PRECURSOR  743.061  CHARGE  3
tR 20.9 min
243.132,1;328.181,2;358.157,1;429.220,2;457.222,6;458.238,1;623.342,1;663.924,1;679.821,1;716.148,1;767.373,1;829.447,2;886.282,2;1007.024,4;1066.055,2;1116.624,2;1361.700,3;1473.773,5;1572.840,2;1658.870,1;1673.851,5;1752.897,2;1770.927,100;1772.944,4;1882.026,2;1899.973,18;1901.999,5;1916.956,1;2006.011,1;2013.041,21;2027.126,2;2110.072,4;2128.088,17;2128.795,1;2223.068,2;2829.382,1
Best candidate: VDLEPTVIDEIRNGPYRQL
How sure: 0.90
From protein: Tubulin alpha-4A chain (Tuba4a, P68368) | Position in protein: 68-86 | Taxon: Mus musculus | Residues whose order the peaks leave open: I8-D9, I11-L19
What each peak is: 243.132: y2-NH3+; 328.181: b3+; 358.157: DLE internal; 457.222: b4+; 623.342: y10++; 1007.024: y17++; 1116.624: y9+; 1473.773: y12+; 1572.840: y13+; 1673.851: y14+; 1752.897: y15-H2O+; 1770.927: y15+; 1899.973: y16+; 2013.041: y17+; 2110.072: y18-H2O+; 2128.088: y18+

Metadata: Derived from Mus musculus. Enzyme field: none; sample not digested. The data come from timsTOF Pro.